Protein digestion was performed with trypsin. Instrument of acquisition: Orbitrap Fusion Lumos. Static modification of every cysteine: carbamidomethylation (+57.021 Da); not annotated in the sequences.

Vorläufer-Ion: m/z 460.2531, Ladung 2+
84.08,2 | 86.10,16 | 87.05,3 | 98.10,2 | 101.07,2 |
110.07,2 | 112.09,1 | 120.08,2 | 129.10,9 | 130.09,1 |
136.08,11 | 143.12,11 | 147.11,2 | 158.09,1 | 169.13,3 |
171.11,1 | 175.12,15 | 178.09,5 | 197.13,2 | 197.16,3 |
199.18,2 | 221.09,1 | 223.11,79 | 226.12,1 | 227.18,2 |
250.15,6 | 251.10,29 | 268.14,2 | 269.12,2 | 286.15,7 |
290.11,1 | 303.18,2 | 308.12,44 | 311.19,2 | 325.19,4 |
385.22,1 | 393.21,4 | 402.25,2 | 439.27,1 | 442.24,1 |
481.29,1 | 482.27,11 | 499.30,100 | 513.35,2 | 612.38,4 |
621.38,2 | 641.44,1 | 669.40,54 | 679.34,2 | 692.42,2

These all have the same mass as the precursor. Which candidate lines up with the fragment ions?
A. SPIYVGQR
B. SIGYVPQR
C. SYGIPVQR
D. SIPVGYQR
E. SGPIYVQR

Selected: C, SYGIPVQR. Totals of matched b and y ions: 2 for A, 4 for B, 9 for C, 2 for D and 3 for E.

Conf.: confident, 99%
Matched peaks:
499.30	y4+
223.11	a2+
669.40	y6+
308.12	b3+
251.10	b2+
86.10	imm. L/I
175.12	y1+
136.08	imm. Y
143.12	int. GI-CO
482.27	y4-NH3+
286.15	y2-NH3+
250.15	y4++
612.38	y5+
325.19	int. PVQ
169.13	int. PV-CO
303.18	y2+
197.13	int. PV
101.07	imm. Q
402.25	y3+
158.09	y1-NH3+
221.09	int. YG
112.09	imm. R-NH3
171.11	int. GI
385.22	y3-NH3+
481.29	y4-H2O+
290.11	b3-H2O+